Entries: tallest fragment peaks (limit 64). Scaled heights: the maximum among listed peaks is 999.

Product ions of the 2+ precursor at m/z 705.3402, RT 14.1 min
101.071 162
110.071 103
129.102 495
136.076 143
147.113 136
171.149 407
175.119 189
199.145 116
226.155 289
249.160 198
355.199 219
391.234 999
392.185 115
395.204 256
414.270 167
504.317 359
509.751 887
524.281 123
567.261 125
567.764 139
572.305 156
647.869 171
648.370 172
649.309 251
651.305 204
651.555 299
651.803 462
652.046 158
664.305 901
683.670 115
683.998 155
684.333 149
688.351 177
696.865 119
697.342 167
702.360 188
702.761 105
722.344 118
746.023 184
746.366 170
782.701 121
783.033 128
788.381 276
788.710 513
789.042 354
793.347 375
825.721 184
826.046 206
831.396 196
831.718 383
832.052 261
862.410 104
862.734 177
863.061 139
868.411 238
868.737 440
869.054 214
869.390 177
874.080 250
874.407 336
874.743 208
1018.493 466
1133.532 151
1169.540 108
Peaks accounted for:
mz,ion
175.119,y1 +R
395.204,y3 +GY
664.305,y6 +PGD
793.347,y7 +E
1018.493,y9 +PK
509.751,y9(2+)
1133.532,y10 +D
392.185,b3 +IYD
746.366,b6 +PKE
249.160,a2
355.199,internal PKE
136.076,imm. Y
Rank 1: IYDPKEPGDGYR (0.99)
Monoisotopic mass: 1408.6623 Da
Error: +2.5 ppm
Share of listed intensity explained: 25%
Bond coverage: 6 of 11
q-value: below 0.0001
Protein match: DUF488 domain-containing protein (Amuc_0089, B2ULP0)
Taxon: Akkermansia muciniphila
Order not shown by the fragments: I1-Y2, P4-K5, P7-D9, G10-Y11

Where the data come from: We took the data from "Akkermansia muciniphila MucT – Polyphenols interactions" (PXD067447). The sample derives from Akkermansia muciniphila ATCC BAA-835. The digestion used trypsin. MS2 spectra: HCD, acquired on Orbitrap Exploris 480.